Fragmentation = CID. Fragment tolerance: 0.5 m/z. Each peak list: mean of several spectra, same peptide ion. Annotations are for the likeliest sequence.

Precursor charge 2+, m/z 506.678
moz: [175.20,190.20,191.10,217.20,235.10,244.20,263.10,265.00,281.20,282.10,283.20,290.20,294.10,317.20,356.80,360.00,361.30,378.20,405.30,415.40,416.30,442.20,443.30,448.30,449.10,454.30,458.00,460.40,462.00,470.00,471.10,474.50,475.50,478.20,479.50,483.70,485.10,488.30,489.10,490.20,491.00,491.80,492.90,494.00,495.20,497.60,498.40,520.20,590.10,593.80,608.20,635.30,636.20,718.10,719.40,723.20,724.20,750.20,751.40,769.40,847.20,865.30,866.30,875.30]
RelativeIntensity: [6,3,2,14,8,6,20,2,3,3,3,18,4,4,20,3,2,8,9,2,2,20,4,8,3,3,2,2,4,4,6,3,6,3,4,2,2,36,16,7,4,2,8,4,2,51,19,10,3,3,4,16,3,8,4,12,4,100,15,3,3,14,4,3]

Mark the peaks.
750.20 = y6, 497.60 = precursor-H2O++, 263.10 = b2, 290.20 = y2, 635.30 = y5, 865.30 = y7, 723.20 = b6, 520.20 = y4, 405.30 = y3, 235.10 = a2, 378.20 = b3, 175.20 = y1, 724.20 = b6 M+1, 866.30 = y7 M+1, 608.20 = b5, 847.20 = y7-H2O, 636.20 = y5 M+1, 590.10 = b5-H2O

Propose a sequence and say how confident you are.
FDDDDDDR - almost certain, 99%

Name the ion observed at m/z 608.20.
Peak m/z 608.20 -> b5: the first 5 residues (FDDDD), charge 1+.

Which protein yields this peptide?
Epsin-1 (ent1, O74423), residues 160 to 167.